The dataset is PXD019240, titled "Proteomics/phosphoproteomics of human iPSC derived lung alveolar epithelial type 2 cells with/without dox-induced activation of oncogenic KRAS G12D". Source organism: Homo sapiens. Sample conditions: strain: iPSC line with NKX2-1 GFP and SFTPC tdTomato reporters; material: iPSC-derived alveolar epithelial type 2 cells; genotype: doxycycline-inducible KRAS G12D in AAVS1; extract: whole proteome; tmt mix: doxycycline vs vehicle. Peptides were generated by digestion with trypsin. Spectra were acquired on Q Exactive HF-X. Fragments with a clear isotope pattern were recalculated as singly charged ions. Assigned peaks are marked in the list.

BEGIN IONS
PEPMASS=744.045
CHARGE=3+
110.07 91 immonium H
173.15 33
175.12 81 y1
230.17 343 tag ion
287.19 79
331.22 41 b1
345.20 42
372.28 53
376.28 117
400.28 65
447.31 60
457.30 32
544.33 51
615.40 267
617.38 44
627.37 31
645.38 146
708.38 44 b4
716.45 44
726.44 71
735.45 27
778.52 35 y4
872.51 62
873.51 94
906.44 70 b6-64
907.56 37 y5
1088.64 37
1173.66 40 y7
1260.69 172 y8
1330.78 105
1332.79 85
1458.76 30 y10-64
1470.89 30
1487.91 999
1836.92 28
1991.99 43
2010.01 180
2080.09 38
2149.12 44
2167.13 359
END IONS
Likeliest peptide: [TMT6plex]-TFTEM[Oxidation]DSHEEK[TMT6plex]VFR
Estimated confidence: very likely, 90%
Alternatives: none
Mods: a TMT 6/10/11-plex tag on the N-terminus, oxidation on M5 and a TMT 6/10/11-plex tag on K11 | Theoretical neutral mass: 2229.1142 Da | Share of listed intensity explained: 23% | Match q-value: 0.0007 | From protein: Coatomer subunit delta (ARCN1, P48444) | Residues: 132-145 | Protein's organism: Homo sapiens | Order not shown by the fragments: F2-E4, M5-D6, H8-E9, K11-F13